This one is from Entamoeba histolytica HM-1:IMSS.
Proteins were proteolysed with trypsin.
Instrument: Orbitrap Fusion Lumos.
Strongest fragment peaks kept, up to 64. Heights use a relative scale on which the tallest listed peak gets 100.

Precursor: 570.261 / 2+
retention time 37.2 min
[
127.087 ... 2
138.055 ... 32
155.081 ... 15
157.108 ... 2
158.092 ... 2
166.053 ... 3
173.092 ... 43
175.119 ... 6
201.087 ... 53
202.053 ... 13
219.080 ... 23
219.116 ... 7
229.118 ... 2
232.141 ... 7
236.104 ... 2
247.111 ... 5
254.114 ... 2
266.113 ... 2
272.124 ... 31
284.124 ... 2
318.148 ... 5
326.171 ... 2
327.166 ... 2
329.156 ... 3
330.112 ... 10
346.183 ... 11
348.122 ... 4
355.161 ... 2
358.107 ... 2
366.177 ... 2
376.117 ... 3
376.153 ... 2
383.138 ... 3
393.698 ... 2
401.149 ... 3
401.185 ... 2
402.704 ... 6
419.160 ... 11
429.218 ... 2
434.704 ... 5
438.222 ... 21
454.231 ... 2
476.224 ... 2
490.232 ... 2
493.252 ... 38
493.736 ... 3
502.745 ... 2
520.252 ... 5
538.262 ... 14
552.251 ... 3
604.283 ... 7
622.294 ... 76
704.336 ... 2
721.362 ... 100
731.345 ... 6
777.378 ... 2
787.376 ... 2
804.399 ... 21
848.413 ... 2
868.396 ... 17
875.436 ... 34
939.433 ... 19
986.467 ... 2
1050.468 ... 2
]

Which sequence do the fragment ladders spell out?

The neutral mass of the precursor (m/z 570.261, 2+) is 1138.507 Da.

With water plus a proton (19.018) as the starting point, the y ladder from the C-terminus reads:
y1 175.119: +156.101 = R
y2 232.141: +57.022 = G
y3 346.183: +114.042 = N
y4 493.252: +147.069 = F
y5 622.294: +129.042 = E
y6 721.362: +99.068 = V
y7 868.396: +147.034 = M(+15.99)
y8 939.433: +71.037 = A
From the last y ion up to MH+: 200.08 = a mass that would fit A + E

For the b series, read from the N-terminus and start from a proton (1.007):
b2 201.087: +200.080 = a mass that would fit A + E
b3 272.124: +71.037 = A
b4 419.160: +147.036 = M(+15.99)

These singly charged ions give only part of the sequence: [200.080]AM[Oxidation]VEFNGR.

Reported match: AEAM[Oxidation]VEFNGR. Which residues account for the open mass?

200.080 Da is AE, whose residues add up to 200.080.
Total: 1138.508 Da calculated, 1138.507 Da from the precursor.

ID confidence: 0.99
Peak annotations: 721.362: y6 | 622.294: y5 | 201.087: b2 | 173.092: a2 | 493.252: y4 | 875.436: y8-CH4SO | 272.124: b3 | 219.080: internal AM[Oxidation] | 804.399: y7-CH4SO | 939.433: y8 | 868.396: y7 | 538.262: precursor-CH4SO^2+ | 419.160: b4 | 346.183: y3 | 330.112: internal EAM[Oxidation]-H2O | 604.283: y5-H2O | 219.116: internal M[Oxidation]V-CO | 232.141: y2 | 402.704: y7-CH4SO^2+ | 175.119: y1 | 434.704: y7^2+ | 318.148: internal AM[Oxidation]V | 247.111: internal M[Oxidation]V | 348.122: internal EAM[Oxidation] | 401.149: b4-H2O | 329.156: y3-NH3 | 254.114: b3-H2O | 704.336: y6-NH3 | 454.231: b5-CH4SO | 355.161: b4-CH4SO | 490.232: internal VEFN | 229.118: internal VE | 376.153: internal M[Oxidation]VE | 476.224: y4-NH3 | 1050.468: y9-H2O | 158.092: y1-NH3 | 157.108: y1-H2O